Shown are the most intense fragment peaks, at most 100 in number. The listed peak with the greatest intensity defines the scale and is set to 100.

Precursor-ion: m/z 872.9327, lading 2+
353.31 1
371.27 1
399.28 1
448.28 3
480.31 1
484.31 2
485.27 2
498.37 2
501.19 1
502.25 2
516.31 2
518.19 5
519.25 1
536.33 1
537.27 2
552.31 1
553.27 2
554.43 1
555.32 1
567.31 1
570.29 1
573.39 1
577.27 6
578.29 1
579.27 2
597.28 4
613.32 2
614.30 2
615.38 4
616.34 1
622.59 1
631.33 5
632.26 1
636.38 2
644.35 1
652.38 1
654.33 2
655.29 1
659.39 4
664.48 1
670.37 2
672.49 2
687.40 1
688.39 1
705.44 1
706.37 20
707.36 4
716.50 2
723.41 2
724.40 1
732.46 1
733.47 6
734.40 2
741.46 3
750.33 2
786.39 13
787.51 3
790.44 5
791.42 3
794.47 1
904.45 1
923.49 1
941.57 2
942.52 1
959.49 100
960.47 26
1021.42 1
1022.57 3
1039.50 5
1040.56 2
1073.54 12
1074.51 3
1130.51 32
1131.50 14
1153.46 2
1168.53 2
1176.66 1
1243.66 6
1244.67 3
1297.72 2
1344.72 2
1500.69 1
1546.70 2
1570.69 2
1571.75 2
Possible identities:
1) VVDSTLGNPGVEEC[Carbamidomethyl]IR | almost certain
Modifications: carbamidomethylation on C14
Mass error: +2.7 ppm
Intensity explained: 73%
Bond coverage: 8 of 15
Protein: Hypothetical abductin-like protein (Bd0834, Q6MPL5)
Species: Bdellovibrio bacteriovorus
Neutral mass: 1743.851 Da
Order not fixed by the main ion series: V1-D3, S4-T5, P9-V11, C14-R16
Marked peaks:
448.28  y3
484.31  b5-H2O
502.25  b5
577.27  y4
578.29  y4 iso1
597.28  b6-H2O
615.38  b6
616.34  b6 iso1
654.33  b7-H2O
655.29  b7-H2O iso1
672.49  b7
706.37  y5
707.36  y5 iso1
716.50  y13++
786.39  b8
787.51  b8 iso1
941.57  y8-H2O
959.49  y8
960.47  y8 iso1
1022.57  b11-NH3
1039.50  b11
1040.56  b11 iso1
1073.54  y9
1074.51  y9 iso1
1130.51  y10
1131.50  y10 iso1
1243.66  y11
1244.67  y11 iso1

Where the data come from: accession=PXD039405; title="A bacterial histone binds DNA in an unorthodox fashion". Conditions of this sample: organism: Bdellovibrio bacteriovorus; material: cells; extract: sucrose gradient top fraction (soluble cytosolic proteins); method: LTQ Orbitrap Velos, CID, 120 min stepped gradient. enzyme=trypsin. Which fragmentation method? CID. Fragment tolerance: 0.5 m/z.